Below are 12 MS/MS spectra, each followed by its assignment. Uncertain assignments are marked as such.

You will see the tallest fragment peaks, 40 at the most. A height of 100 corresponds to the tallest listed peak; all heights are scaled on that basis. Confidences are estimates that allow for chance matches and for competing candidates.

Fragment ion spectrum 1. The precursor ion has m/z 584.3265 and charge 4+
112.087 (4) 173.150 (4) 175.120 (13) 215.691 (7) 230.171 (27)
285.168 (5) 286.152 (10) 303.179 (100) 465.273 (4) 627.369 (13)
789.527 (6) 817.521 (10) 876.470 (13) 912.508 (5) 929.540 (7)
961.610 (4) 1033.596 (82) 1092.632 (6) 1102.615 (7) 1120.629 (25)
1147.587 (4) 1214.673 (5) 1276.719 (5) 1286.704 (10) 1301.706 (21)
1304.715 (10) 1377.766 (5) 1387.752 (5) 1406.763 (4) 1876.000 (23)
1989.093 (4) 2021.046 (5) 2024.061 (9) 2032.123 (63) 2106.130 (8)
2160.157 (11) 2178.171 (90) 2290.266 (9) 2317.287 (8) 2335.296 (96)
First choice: (+229.16)-TK(+229.16)ETDSPSTPGK(+229.16)DQR
Probability correct: 0.99
Assignments:
112.087 imm(R-NH3)
175.120 y1
230.171 whole tag
285.168 y2-H2O
286.152 y2-NH3
303.179 y2
465.273 y6++
627.369 int PGK(+229.16)D
789.527 a3
817.521 b3
912.508 y6-NH3
929.540 y6
1033.596 b5
1092.632 a6
1102.615 b6-H2O
1120.629 b6
1214.673 y9
1276.719 a8
1286.704 b8-H2O
1301.706 y10
1304.715 b8
1387.752 b9-H2O
2032.123 b13

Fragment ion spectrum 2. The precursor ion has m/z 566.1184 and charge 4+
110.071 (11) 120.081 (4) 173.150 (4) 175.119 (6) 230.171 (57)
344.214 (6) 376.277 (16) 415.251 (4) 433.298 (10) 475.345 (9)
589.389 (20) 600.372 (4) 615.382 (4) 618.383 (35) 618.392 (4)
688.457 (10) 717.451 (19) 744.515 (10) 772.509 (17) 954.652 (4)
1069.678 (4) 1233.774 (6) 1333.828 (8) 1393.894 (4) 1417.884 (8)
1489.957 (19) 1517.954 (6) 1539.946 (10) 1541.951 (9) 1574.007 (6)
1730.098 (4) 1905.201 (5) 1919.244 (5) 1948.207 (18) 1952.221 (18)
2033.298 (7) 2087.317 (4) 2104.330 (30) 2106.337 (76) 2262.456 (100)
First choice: (+229.16)-NAK(+229.16)PLSFK(+229.16)VGVGK(+229.16)
Probability correct: 0.99
Assignments:
120.081 imm(F)
230.171 whole tag
344.214 b1
376.277 y1
415.251 b2
433.298 y2
589.389 y4
688.457 y5
744.515 a3
772.509 b3
1069.678 b6
1489.957 y10
1574.007 b8
1730.098 b10

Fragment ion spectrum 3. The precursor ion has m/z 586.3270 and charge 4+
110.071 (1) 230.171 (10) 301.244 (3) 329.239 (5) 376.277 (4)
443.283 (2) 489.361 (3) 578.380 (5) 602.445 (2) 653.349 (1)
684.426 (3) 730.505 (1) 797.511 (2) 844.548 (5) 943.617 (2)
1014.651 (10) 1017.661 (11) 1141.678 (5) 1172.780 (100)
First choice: (+229.16)-IK(+229.16)YYNYC(+57.02)LIHNVQR
Probability correct: 0.60
Other possibilities: something unlisted (0.40)
Assignments:
110.071 imm(H)
230.171 whole tag
653.349 y5

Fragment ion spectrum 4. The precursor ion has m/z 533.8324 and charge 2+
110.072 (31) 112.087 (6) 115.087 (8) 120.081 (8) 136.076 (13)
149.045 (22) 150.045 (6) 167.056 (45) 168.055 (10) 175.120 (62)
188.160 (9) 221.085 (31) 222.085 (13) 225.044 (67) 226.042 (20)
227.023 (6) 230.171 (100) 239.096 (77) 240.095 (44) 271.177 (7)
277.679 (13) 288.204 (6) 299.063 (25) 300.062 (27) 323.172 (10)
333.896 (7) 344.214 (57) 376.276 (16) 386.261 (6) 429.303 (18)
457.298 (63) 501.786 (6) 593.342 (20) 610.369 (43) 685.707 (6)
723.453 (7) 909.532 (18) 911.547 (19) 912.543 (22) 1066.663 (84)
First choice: (+229.16)-NIPPQLR
Probability correct: 0.95
Assignments:
112.087 imm(R-NH3)
175.120 y1
230.171 whole tag
271.177 y2-NH3
288.204 y2
323.172 int PPQ
344.214 b1
429.303 a2
457.298 b2
593.342 y5-NH3
610.369 y5
723.453 y6
1066.663 parent

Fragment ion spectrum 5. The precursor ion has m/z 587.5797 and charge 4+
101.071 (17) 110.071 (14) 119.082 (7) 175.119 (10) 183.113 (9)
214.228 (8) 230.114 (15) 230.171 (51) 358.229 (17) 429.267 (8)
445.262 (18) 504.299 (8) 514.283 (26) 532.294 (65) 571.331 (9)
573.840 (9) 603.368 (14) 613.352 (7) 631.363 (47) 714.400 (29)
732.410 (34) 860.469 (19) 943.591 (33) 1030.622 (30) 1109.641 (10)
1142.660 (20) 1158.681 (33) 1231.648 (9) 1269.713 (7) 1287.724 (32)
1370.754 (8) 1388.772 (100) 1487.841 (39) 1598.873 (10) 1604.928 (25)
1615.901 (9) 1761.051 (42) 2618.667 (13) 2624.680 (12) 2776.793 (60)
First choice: (+229.16)-QSSVTQVTEQSPK(+229.16)VQSR
Probability correct: 0.99
Assignments:
101.071 imm(Q)
175.119 y1
230.114 int TQ
230.171 whole tag
358.229 b1
445.262 b2
504.299 a3
514.283 b3-H2O
532.294 b3
571.331 y8-NH3++
603.368 a4
613.352 b4-H2O
631.363 b4
714.400 b5-H2O
732.410 b5
860.469 b6
943.591 y6
1030.622 y7
1158.681 y8
1269.713 y9-H2O
1287.724 y9
1370.754 y10-H2O
1388.772 y10
1487.841 y11
1598.873 y12-NH3
1615.901 y12

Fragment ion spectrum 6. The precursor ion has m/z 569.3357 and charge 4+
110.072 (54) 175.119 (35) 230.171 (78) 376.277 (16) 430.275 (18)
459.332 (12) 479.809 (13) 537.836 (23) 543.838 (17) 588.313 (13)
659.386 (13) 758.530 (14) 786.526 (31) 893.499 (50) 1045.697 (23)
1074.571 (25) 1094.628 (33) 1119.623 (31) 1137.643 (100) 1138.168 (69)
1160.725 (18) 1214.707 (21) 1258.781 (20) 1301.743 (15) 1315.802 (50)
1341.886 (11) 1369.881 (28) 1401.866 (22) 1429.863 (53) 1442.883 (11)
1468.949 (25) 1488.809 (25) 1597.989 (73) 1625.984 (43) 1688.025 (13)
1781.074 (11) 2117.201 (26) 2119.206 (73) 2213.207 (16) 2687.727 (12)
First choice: (+229.16)-K(+229.16)AQPK(+229.16)EVMSPTGSAR
Probability correct: 0.90
Assignments:
175.119 y1
230.171 whole tag
588.313 y6
758.530 a3
786.526 b3
1341.886 a6
1369.881 b6
1468.949 b7
1488.809 y12

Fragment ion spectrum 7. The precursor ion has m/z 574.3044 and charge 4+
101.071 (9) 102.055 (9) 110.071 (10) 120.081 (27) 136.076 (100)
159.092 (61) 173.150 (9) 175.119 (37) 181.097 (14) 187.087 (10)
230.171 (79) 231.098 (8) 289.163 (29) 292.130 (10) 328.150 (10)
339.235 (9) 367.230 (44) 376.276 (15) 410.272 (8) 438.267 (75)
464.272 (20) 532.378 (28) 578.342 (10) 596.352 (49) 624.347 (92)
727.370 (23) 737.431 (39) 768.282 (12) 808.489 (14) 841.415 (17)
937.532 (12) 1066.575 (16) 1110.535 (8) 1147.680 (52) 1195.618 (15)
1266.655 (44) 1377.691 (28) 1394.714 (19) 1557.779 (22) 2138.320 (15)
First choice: (+229.16)-HAWLYQAEEEFEK(+229.16)R
Probability correct: 0.99
Assignments:
101.071 imm(Q)
102.055 imm(E)
110.071 imm(H)
120.081 imm(F)
136.076 imm(Y)
159.092 imm(W)
175.119 y1
230.171 whole tag
292.130 int YQ
339.235 a1
367.230 b1
410.272 a2
438.267 b2
532.378 y2
596.352 a3
624.347 b3
737.431 b4
808.489 y4
937.532 y5
1066.575 y6
1195.618 y7
1266.655 y8
1377.691 y9-NH3
1394.714 y9
1557.779 y10

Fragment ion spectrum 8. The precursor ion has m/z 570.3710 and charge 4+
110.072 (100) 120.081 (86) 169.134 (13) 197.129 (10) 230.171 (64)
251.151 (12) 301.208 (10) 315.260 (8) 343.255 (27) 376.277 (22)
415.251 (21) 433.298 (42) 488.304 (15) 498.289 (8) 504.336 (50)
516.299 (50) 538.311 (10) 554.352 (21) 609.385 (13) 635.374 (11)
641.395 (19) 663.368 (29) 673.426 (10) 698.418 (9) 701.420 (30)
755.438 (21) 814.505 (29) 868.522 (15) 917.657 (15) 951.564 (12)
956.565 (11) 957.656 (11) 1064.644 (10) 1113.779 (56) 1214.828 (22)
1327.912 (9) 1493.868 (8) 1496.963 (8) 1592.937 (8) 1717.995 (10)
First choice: (+229.16)-IPNFLHLTPVAIK(+229.16)K(+229.16)
Probability correct: 0.99
Assignments:
110.072 imm(H)
120.081 imm(F)
169.134 int PV-CO
197.129 int PV
230.171 whole tag
251.151 int LH
315.260 a1
343.255 b1
376.277 y1
554.352 b3
673.426 a4
701.420 b4
814.505 b5
917.657 y4
951.564 b6
1064.644 b7
1113.779 y6
1214.828 y7
1327.912 y8

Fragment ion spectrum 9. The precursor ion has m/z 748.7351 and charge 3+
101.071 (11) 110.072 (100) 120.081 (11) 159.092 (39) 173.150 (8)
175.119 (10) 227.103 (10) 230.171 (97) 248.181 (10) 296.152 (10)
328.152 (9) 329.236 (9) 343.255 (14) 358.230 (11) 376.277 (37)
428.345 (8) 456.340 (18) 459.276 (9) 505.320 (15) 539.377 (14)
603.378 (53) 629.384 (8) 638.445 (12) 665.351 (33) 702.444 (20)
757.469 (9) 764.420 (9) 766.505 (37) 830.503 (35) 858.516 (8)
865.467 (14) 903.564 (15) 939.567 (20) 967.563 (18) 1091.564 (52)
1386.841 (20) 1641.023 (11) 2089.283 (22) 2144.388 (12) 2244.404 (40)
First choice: (+229.16)-LIM(+15.99)VQHWPETVC(+57.02)EK(+229.16)
Probability correct: 0.99
Assignments:
101.071 imm(Q)
110.072 imm(H)
159.092 imm(W)
227.103 int PE
230.171 whole tag
328.152 int PET
343.255 b1
376.277 y1
428.345 a2
456.340 b2
505.320 y2
539.377 b3-CH4SO
603.378 b3
638.445 b4-CH4SO
665.351 y3
702.444 b4
764.420 y4
766.505 b5-CH4SO
830.503 b5
865.467 y5
903.564 b6-CH4SO
939.567 a6
967.563 b6
1091.564 y7

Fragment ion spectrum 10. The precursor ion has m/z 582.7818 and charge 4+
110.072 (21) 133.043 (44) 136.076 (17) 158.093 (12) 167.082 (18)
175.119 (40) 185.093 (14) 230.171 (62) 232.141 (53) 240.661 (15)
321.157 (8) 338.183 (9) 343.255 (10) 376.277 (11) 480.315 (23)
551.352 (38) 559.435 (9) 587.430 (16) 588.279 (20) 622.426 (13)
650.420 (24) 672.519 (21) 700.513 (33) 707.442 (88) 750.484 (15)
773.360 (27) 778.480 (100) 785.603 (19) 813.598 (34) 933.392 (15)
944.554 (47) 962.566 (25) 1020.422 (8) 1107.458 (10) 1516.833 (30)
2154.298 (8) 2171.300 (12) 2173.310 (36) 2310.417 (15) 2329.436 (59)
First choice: (+229.16)-IHAVGAPSVC(+57.02)SSC(+57.02)GQSYYR
Probability correct: 0.99
Assignments:
110.072 imm(H)
133.043 imm(C(cam))
136.076 imm(Y)
158.093 y1-NH3
167.082 int PS-H2O
175.119 y1
185.093 int PS
230.171 whole tag
240.661 b2++
321.157 y2-NH3
338.183 y2
343.255 b1
480.315 b2
551.352 b3
588.279 y4
622.426 a4
650.420 b4
707.442 b5
750.484 a6
773.360 y6
778.480 b6
933.392 y7
944.554 b8-H2O
962.566 b8
1020.422 y8
1107.458 y9

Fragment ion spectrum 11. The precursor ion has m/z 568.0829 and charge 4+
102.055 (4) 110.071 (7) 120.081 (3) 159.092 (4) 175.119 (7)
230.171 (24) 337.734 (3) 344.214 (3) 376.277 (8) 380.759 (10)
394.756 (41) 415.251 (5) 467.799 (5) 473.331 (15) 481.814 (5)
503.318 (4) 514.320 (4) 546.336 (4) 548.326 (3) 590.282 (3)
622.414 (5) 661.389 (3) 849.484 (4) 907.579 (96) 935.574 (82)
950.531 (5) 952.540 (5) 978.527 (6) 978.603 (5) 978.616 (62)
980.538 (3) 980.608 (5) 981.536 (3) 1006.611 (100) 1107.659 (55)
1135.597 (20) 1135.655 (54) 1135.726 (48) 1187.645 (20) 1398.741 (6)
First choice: (+229.16)-AENK(+229.16)GNDPNVSLVPK(+229.16)
Probability correct: 0.90
Assignments:
102.055 imm(E)
230.171 whole tag
376.277 y1
473.331 y2
1187.645 b7
1398.741 b9

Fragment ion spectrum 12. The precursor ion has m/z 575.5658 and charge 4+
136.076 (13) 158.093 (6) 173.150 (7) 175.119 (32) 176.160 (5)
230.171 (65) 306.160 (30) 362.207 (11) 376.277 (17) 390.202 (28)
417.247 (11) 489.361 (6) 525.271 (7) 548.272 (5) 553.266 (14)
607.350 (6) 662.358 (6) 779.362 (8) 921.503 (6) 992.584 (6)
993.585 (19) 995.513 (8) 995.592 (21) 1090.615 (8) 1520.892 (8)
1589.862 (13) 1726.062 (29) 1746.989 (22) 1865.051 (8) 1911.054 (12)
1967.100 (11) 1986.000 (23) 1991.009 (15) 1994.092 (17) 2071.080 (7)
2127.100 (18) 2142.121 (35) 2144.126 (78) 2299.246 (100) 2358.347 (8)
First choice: (+229.16)-C(+57.02)YPEIK(+229.16)EK(+229.16)EEMR
Probability correct: 0.99
Assignments:
136.076 imm(Y)
158.093 y1-NH3
175.119 y1
230.171 whole tag
306.160 y2
362.207 a1
390.202 b1
525.271 a2
553.266 b2
779.362 b4
921.503 y5
1520.892 y8
1746.989 y10
1865.051 b9
1994.092 b10
2299.246 parent

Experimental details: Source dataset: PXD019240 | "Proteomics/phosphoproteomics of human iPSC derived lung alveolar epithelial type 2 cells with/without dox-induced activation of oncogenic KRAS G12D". Biological source: Homo sapiens. Peptides were produced with trypsin as the protease. MS/MS acquired on Q Exactive HF-X. The software merged each recognised isotope cluster into one peak at charge 1.